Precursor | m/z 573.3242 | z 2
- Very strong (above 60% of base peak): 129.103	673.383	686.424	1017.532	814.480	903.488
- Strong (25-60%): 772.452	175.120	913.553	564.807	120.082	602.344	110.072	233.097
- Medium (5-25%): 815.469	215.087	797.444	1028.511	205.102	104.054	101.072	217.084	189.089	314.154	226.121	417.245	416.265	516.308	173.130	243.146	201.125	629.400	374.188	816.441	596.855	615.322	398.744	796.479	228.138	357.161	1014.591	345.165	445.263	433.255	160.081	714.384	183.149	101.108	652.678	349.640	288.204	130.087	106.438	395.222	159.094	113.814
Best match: MTVQGLVIER
Confidence: high, 99%
Could also be: none found
Chemical formula: C49H88N14O15S
Calculated monoisotopic mass: 1144.6274 Da
Bond coverage: 8 of 9
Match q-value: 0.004
Protein: Putative radical SAM enzyme, TIGR03279 family (SAMN02745219_02026, A0A1M6HI74)
Position in protein: 1-10
Precursor neutral mass: 1144.634 Da
Order not fixed by the main ion series: I8-E9
Fragment annotation:
m/z 101.07: immonium Q
m/z 104.05: immonium M
m/z 175.12: y1
m/z 205.10: a2
m/z 215.09: b2-18
m/z 233.10: b2
m/z 314.15: b3-18
m/z 398.74: y7-18^2+
m/z 417.25: y3
m/z 516.31: y4
m/z 564.81: prec-17^2+
m/z 629.40: y5
m/z 686.42: y6
m/z 796.48: y7-18
m/z 797.44: y7-17
m/z 814.48: y7
m/z 913.55: y8
m/z 1014.59: y9

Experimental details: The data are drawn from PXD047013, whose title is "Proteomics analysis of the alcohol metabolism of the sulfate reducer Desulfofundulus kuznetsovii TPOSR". Biological source: Desulfofundulus sp. TPOSR. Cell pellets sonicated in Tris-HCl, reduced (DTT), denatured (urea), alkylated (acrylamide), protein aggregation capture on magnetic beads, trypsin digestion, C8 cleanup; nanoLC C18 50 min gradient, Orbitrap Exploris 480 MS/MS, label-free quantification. Recorded for this sample: strain: TPOSR (DSM 110707); genome: GCF_011393055.1; material: cells; treatment: lactate (20 mM) as electron donor; time: mid-exponential phase. The peptides result from digestion with trypsin. MS instrument: Orbitrap Exploris 480 | fragmentation: HCD.